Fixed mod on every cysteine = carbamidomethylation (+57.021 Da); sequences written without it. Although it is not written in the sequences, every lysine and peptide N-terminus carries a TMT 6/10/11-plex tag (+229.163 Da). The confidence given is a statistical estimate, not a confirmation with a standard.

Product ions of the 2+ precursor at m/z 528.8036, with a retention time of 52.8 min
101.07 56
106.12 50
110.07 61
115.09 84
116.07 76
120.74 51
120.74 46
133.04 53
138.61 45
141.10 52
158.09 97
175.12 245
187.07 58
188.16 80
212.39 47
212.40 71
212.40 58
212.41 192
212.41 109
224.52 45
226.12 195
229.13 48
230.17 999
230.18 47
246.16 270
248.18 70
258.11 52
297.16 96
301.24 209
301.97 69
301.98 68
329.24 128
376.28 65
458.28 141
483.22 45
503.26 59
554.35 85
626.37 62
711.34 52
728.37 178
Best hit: VPQAGEAR (98%)
Molecular formula: C42[13C]4H78N13[15N]O14
Precursor error: -0.0 ppm
Matched intensity: 58%
Backbone bonds with an ion: 4 of 7
Source protein: Histone-lysine N-methyltransferase ash1 (ash1, Q9VW15)
Position in protein: 1027-1034
Taxon: Drosophila melanogaster
Peak annotations:
101.07 → immonium Q
158.09 → y1-NH3
175.12 → y1
229.13 → y2-NH3
230.17 → whole tag
246.16 → y2
258.11 → int. AGE
297.16 → int. PQA
301.24 → a1
329.24 → b1
483.22 → int. PQAGE
503.26 → y5
554.35 → b3
711.34 → y7-NH3
728.37 → y7

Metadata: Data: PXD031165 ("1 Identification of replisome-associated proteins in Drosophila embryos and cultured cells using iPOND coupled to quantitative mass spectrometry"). The sample originates from Drosophila melanogaster. Recorded for this sample: material: whole embryos; time: 3-5 h after egg laying (post-MZT); extract: iPOND streptavidin pull-down of EdU-labelled nascent chromatin; multiplexed conditions: EdU pulse and thymidine chase replicates. Digestion protease: trypsin. Peptides were fragmented with HCD.